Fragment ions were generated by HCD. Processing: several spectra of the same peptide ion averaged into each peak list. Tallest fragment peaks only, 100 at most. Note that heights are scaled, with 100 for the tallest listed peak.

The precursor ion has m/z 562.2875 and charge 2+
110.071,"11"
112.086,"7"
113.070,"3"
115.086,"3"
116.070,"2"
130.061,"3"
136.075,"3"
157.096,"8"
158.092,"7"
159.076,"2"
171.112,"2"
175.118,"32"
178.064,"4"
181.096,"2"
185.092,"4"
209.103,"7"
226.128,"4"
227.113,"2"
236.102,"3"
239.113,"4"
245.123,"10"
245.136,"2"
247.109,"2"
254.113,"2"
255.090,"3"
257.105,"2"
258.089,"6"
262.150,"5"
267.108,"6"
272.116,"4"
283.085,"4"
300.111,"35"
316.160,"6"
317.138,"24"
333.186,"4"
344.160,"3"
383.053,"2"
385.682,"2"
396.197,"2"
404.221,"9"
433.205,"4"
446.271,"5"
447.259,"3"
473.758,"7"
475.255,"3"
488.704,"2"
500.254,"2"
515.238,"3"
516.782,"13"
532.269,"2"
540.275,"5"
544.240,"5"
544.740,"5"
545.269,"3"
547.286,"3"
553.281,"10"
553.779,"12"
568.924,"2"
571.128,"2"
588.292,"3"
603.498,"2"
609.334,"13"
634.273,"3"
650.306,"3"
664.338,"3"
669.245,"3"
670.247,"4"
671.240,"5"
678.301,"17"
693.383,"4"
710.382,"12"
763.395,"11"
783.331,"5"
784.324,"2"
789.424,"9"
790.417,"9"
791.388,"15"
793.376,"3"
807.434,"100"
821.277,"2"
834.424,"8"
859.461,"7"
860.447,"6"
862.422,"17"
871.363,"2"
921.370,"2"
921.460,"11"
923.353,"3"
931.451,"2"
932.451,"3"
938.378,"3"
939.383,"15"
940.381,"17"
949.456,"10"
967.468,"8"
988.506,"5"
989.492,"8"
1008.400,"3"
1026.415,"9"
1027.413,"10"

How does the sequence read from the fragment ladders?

The precursor appears at m/z 562.2875 with charge 2+; its neutral mass is 1122.560 Da.

y fragments, read from the C-terminus, starting with one water and one proton (19.018):
y1 175.118: +156.100 = R
y2 262.150: +87.032 = S
y3 333.186: +71.036 = A
y4 446.271: +113.085 = L/I
y5 609.334: +163.063 = Y
y6 710.382: +101.048 = T
y7 807.434: +97.052 = P
Mass difference, last y ion to MH+: 316.13 = a stretch that the mass alone does not identify

b ions, from the N-terminus, starting at a proton (1.007):
b ion 317.138: +316.131 = a stretch that the mass alone does not identify
b ion 515.238: +198.100 = possibly P + T
b ion 678.301: +163.063 = Y
b ion 791.388: +113.087 = L/I
b ion 862.422: +71.034 = A
b ion 949.456: +87.034 = S
Spacing between the final b ion and MH+ minus water: 156.10 = R

Combined: [gap 316.131]PTYLASR. These steps give only the mass of each gap. I and L are not distinguished.

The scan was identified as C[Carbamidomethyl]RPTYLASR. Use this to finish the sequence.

Gap 316.131 -> C[Carbamidomethyl]R (316.132)
Total: 1122.560 Da calculated, 1122.560 Da from the precursor.

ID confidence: 99%
Matched peaks: 807.434 -> y7+, 300.111 -> b2-NH3+, 175.118 -> y1+, 317.138 -> b2+, 678.301 -> b5+, 862.422 -> b7+, 791.388 -> b6+, 609.334 -> y5+, 553.779 -> p-H2O++ isotope, 710.382 -> y6+, 763.395 -> a6+, 921.460 -> a8+, 245.123 -> y2-NH3+, 949.456 -> b8+, 553.281 -> p-H2O++, 789.424 -> y7-H2O+, 404.221 -> y7++, 834.424 -> a7+, 158.092 -> y1-NH3+, 112.086 -> immonium R-NH3, 473.758 -> y8-NH3++, 316.160 -> y3-NH3+, 446.271 -> y4+, 262.150 -> y2+, 333.186 -> y3+, 650.306 -> a5+, 515.238 -> b4+, 136.075 -> immonium Y, 475.255 -> int. PTYL, 159.076 -> int. AS, 396.197 -> b6++, 931.451 -> b8-H2O+